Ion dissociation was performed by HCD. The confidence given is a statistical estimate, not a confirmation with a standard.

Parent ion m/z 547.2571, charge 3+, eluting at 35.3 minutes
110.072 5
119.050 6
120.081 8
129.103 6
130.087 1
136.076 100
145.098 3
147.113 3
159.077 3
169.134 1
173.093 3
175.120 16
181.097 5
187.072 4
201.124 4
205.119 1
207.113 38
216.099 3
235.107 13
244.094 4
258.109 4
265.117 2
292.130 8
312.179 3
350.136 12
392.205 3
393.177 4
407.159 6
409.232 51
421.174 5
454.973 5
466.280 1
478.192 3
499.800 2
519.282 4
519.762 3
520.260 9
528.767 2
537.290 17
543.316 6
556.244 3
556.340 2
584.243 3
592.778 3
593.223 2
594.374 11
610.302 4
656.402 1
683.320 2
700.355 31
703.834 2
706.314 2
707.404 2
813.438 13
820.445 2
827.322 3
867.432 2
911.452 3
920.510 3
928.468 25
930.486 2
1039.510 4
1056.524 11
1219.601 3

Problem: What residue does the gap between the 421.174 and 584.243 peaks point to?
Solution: Here the gap is 163.069, a match for tyrosine (Y) with its residue mass of 163.063.

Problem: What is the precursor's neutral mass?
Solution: Mass (neutral) 1638.749 Da, computed as (m/z − 1.00728) × 3.

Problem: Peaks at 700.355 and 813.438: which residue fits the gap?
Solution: The gap is 113.083, which matches leucine or isoleucine (L/I), residue mass 113.084.

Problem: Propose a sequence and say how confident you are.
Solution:
1. YADAYQDLYQPHR (confidence 0.99)

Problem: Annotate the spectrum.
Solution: 110.072: immonium H; 136.076: immonium Y; 159.077: AD-CO internal; 175.120: y1; 187.072: AD internal; 205.119: y3++; 207.113: a2; 216.099: QD-CO internal; 235.107: b2; 244.094: QD internal; 258.109: ADA internal; 292.130: YQ internal; 312.179: y2; 350.136: b3; 392.205: y3-NH3; 393.177: a4; 407.159: YQD internal; 409.232: y3; 421.174: b4; 478.192: DAYQ internal; 519.282: y4-H2O; 519.762: y8-H2O++; 520.260: y4-NH3; 528.767: y8++; 537.290: y4; 556.244: a5; 584.243: b5; 610.302: y9++; 683.320: y5-NH3; 700.355: y5; 813.438: y6; 827.322: b7; 928.468: y7; 1039.510: y8-NH3; 1056.524: y8; 1219.601: y9

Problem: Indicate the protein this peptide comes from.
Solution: Voltage-dependent L-type calcium channel subunit beta-3 (CACNB3, P54284), residues 429 to 441.

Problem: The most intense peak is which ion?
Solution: It is immonium Y at m/z 136.076: the immonium ion of tyrosine.